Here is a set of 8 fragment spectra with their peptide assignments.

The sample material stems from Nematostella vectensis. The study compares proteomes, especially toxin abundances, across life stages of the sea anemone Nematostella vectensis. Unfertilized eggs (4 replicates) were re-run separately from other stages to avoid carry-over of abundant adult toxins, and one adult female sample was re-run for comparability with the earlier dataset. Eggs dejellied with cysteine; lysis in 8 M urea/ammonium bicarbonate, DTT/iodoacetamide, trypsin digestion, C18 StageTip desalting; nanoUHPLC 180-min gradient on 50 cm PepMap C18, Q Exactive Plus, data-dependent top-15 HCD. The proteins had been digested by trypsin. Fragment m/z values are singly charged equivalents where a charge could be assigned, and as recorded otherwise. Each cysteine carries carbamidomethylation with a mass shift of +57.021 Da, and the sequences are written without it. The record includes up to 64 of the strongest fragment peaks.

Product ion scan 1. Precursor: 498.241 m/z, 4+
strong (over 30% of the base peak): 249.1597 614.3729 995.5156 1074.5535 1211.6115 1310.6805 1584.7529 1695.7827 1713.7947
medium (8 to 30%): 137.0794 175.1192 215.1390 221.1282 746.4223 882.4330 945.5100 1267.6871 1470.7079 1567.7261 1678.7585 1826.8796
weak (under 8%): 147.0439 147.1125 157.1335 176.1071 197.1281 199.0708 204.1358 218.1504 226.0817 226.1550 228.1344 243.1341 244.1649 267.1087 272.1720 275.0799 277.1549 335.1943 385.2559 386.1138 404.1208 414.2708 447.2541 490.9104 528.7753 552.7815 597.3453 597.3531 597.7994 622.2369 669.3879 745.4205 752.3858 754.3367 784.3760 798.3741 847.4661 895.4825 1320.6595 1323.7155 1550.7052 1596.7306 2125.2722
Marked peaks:
- y1, 175.1192
- y5, 614.3729
- y8, 945.5100
- y9, 1074.5535
- y10, 1211.6115
- y11, 1310.6805
- y12, 1470.7079
- y12+++, 490.9104
- y13, 1584.7529
- y14, 1713.7947
- y15, 1826.8796
- b2, 277.1549
- y5-NH3, 597.3453
- y9-H2O++, 528.7753
- y10-NH3++, 597.7994
- y13-NH3, 1567.7261
- y14-H2O, 1695.7827
- a2, 249.1597
- internal-LE-CO, 215.1390
- internal-LE, 243.1341
- internal-HE, 267.1087
- internal-NC, 275.0799
- internal-ENC-H2O, 386.1138
- internal-ENC, 404.1208
Best hit: YLENCVHETTEPSVRR
Est. probability: 99%
Modifications: only the fixed ones; Explained intensity: 71%; Bonds covered: 10 of 15; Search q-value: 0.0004

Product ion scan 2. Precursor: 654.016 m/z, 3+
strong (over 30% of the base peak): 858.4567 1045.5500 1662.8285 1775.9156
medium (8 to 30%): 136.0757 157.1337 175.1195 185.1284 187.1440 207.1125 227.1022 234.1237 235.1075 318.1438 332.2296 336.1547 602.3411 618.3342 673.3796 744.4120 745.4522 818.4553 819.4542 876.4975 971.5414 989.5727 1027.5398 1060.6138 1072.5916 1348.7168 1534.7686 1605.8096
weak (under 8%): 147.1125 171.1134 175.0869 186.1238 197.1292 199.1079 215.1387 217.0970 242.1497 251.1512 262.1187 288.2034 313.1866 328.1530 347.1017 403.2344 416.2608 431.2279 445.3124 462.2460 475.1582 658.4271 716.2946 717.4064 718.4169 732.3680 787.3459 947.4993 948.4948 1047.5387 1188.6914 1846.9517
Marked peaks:
- y1, 147.1125
- y3, 332.2296
- y4, 445.3124
- y6, 658.4271
- y7, 745.4522
- y8, 876.4975
- y9, 989.5727
- y10, 1060.6138
- y11, 1188.6914
- y12, 1348.7168
- y13++, 732.3680
- y14, 1534.7686
- y15, 1605.8096
- y16, 1662.8285
- y17, 1775.9156
- y18, 1846.9517
- b2, 185.1284
- a2, 157.1337
- internal-AIG, 242.1497
- internal-QAL, 313.1866
- internal-ADC, 347.1017
- internal-ADCQ, 475.1582
Best hit: LAIGAADCQALMSNVIGKK
Est. probability: 99%
Modifications: only the fixed ones; Explained intensity: 37%; Bonds covered: 16 of 18; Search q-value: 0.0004

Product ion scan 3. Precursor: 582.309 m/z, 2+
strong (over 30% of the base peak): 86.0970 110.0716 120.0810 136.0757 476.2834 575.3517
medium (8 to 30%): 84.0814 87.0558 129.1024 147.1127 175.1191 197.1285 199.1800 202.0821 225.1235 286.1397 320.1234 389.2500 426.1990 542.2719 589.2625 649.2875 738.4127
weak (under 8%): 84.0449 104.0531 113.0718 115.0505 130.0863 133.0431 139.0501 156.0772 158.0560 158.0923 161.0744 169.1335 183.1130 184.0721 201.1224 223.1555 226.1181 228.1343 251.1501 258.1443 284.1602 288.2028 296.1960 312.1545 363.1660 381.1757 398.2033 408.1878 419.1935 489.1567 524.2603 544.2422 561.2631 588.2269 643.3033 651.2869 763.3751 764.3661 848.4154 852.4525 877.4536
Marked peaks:
- y1, 175.1191
- y2, 288.2028
- y3, 389.2500
- y4, 476.2834
- y5, 575.3517
- y6, 738.4127
- y7, 852.4525
- b2, 225.1235
- b3, 312.1545
- b4, 426.1990
- b5, 589.2625
- y1-NH3, 158.0923
- b4-H2O, 408.1878
- a1, 84.0449
- a2, 197.1285
- a3, 284.1602
- a4, 398.2033
- a5, 561.2631
- internal-LS-H2O, 183.1130
- internal-SN-H2O, 184.0721
- internal-LS, 201.1224
- internal-SN, 202.0821
- immonium L/I, 86.0970
- immonium N, 87.0558
- immonium Y, 136.0757
Best hit: [-17.0265]-QLSNYVSTLR
Est. probability: 99%
Modifications: cyclisation to pyroglutamate on the N-terminus; Explained intensity: 59%; Bonds covered: 8 of 9; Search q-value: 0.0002

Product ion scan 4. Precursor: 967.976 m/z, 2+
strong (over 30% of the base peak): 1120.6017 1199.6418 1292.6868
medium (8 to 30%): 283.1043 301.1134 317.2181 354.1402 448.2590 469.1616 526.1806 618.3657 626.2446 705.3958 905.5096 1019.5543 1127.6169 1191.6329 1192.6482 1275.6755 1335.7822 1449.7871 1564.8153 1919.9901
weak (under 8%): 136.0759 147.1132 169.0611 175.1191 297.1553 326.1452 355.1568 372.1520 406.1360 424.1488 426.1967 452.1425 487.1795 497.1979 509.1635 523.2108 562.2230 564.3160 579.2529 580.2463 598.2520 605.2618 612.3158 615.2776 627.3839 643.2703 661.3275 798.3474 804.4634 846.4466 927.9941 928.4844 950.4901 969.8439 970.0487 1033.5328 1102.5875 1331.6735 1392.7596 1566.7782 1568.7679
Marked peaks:
- y1, 147.1132
- y3, 317.2181
- y4, 448.2590
- y6, 618.3657
- y7, 705.3958
- y8, 804.4634
- y9, 905.5096
- y10, 1019.5543
- y11, 1120.6017
- y12, 1191.6329
- y13, 1292.6868
- b3, 301.1134
- b4, 372.1520
- b5, 487.1795
- b7, 643.2703
- y11-H2O, 1102.5875
- y13-NH3, 1275.6755
- b2-H2O, 169.0611
- b3-H2O, 283.1043
- b4-H2O, 354.1402
- b5-H2O, 469.1616
- b7-NH3, 626.2446
Best hit: EGNADGVTATNTVSGLMGLK
Est. probability: 99%
Modifications: none; Explained intensity: 56%; Bonds covered: 14 of 19; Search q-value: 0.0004

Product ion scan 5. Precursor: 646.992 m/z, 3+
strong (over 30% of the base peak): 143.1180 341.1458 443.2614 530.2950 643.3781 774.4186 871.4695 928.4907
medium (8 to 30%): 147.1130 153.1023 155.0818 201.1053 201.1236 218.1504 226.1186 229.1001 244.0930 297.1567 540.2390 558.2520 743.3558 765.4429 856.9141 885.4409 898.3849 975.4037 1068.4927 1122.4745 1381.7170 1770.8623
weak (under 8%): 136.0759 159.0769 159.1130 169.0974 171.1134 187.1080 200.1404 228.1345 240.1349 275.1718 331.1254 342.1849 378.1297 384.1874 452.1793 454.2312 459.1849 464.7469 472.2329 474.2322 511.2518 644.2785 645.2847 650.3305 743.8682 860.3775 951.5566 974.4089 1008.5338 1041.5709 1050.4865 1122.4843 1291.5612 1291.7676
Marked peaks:
- y1, 147.1130
- y2, 218.1504
- y4, 443.2614
- y5, 530.2950
- y6, 643.3781
- y7, 774.4186
- y8, 871.4695
- y9, 928.4907
- y9++, 464.7469
- y10, 1041.5709
- y14, 1381.7170
- b2, 187.1080
- b6, 558.2520
- b10, 898.3849
- b12, 1068.4927
- y2-H2O, 200.1404
- y2-NH3, 201.1236
- b2-H2O, 169.0974
- b3-H2O, 240.1349
- b4-H2O, 297.1567
- b6-H2O, 540.2390
- b12-H2O, 1050.4865
- a2, 159.1130
- internal-LG-CO, 143.1180
- internal-PG, 155.0818
- internal-SA, 159.0769
- internal-LG, 171.1134
- internal-PM-CO, 201.1053
- internal-QP, 226.1186
- internal-PM, 229.1001
- internal-DQ, 244.0930
- internal-SAGD, 331.1254
- internal-DQP, 341.1458
- internal-PMI, 342.1849
- internal-SPQA, 384.1874
- internal-PGADL, 454.2312
- internal-PGADLG, 511.2518
Best hit: VSAGDQPGADLGPMISPQAK
Est. probability: 99%
Modifications: none; Explained intensity: 77%; Bonds covered: 11 of 19; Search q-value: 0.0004

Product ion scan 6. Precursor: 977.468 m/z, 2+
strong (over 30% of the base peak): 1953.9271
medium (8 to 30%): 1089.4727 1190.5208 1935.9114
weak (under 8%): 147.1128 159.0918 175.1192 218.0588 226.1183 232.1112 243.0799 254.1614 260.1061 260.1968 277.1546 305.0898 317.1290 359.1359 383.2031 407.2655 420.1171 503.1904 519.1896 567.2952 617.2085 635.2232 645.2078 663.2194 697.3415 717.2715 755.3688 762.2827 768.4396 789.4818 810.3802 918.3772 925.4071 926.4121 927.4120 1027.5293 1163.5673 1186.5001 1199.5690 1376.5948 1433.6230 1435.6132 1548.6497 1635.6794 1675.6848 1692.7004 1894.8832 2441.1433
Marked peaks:
- y1, 175.1192
- y6, 768.4396
- y9, 1027.5293
- y11, 1199.5690
- b2, 254.1614
- b3, 383.2031
- b7, 755.3688
- b9, 927.4120
- b12, 1186.5001
- prec, 1953.9271
Best hit: RPEGSLDGDSGDVSLFFR
Est. probability: 90%
Modifications: none; Explained intensity: 48%; Bonds covered: 6 of 17; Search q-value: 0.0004

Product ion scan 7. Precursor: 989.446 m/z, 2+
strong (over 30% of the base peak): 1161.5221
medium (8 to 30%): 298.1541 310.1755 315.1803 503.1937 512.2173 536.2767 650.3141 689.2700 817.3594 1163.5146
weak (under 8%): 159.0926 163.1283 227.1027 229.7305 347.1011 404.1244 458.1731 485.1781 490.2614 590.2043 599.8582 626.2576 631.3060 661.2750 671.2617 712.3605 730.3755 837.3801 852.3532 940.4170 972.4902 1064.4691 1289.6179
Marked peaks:
- y2, 310.1755
- y5, 650.3141
- y9, 1064.4691
- y10, 1161.5221
- y11, 1289.6179
- b5, 503.1937
- b6, 689.2700
- b7, 817.3594
- b5-H2O, 485.1781
- b6-H2O, 671.2617
- a6, 661.2750
- internal-PE, 227.1027
- internal-WK, 315.1803
- internal-CGE, 347.1011
- internal-GCGE, 404.1244
- internal-PPMAD, 512.2173
- internal-PPMADN, 626.2576
- immonium W, 159.0926
Best hit: VGCGEWKPPMADNPEYK
Est. probability: 90%
Modifications: only the fixed ones; Explained intensity: 72%; Bonds covered: 6 of 16; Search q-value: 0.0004

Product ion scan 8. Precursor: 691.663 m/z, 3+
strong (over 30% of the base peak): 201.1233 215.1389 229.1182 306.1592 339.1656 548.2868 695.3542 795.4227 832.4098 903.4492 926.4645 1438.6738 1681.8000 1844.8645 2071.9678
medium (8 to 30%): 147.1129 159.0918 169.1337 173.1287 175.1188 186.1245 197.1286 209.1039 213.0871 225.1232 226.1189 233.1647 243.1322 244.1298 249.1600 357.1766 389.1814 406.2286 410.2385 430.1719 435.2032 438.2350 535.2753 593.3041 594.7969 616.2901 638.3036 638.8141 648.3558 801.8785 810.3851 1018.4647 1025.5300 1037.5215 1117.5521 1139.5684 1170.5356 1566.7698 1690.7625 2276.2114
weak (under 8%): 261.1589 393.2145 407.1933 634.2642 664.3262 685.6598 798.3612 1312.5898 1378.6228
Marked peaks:
- y1, 175.1188
- y2, 306.1592
- y3, 435.2032
- y4, 548.2868
- y5, 695.3542
- y6, 832.4098
- y7, 903.4492
- y8, 1018.4647
- y9, 1117.5521
- y10++, 594.7969
- y11++, 638.3036
- y12, 1438.6738
- y13, 1566.7698
- y14, 1681.8000
- y15, 1844.8645
- b2, 229.1182
- b6, 798.3612
- b10, 1170.5356
- b12, 1378.6228
- a2, 201.1233
- prec-H2O+++, 685.6598
- internal-AH, 209.1039
- internal-LE-CO, 215.1389
- internal-LE-H2O, 225.1232
- internal-FL-CO, 233.1647
- internal-LE, 243.1322
- internal-DK, 244.1298
- internal-FL, 261.1589
- internal-AVDA, 357.1766
- internal-YDK, 407.1933
Best hit: DLYDKYSAVDAHFLEMR
Est. probability: 99%
Modifications: none; Explained intensity: 56%; Bonds covered: 15 of 16; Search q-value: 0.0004